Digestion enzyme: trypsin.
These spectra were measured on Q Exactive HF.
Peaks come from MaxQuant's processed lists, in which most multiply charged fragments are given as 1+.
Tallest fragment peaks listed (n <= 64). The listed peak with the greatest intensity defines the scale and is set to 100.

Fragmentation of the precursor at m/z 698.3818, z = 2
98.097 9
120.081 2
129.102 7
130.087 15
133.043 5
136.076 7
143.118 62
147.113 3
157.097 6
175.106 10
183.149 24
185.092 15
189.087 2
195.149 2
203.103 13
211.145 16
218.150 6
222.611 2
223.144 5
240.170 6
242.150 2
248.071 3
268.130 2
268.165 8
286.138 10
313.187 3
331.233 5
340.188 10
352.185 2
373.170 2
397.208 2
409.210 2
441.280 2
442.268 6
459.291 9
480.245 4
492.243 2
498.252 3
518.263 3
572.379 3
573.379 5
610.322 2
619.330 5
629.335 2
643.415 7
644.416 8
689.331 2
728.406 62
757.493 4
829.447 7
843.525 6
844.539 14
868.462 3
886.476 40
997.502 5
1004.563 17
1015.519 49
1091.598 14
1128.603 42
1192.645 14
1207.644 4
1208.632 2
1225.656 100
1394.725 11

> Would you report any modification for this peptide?
Affirmative: carbamidomethylation on the N-terminus.

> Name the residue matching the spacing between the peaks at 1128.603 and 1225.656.
Observed 97.053, residue mass 97.053, matched to proline (P).

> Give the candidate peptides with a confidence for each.
- [Carbamidomethyl]-IPLEGTPITNQR (confidence 0.90)

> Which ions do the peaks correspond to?
143.12 is a1; 183.15 is int(PL-CO); 211.15 is int(PL); 240.17 is a2; 268.17 is b2; 340.19 is int(PLE); 397.21 is int(PLEG); 728.41 is y6; 829.45 is y7; 868.46 is y8-H2O; 886.48 is y8; 997.50 is y9-H2O; 1015.52 is y9; 1128.60 is y10; 1207.64 is y11-H2O; 1208.63 is y11-NH3; 1225.66 is y11

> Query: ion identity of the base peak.
The peak at m/z 1225.656 belongs to y11, i.e. the last 11 residues (PLEGTPITNQR), charge 1+.

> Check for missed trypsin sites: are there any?
No.

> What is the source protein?
Cysteine proteinase 1, mitochondrial (BJF96_g3743, A0AA44WPB0), residues 108 to 119 (other genes whose proteins hold it: 1).

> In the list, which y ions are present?
y6, y7, y8, y9, y10 and y11.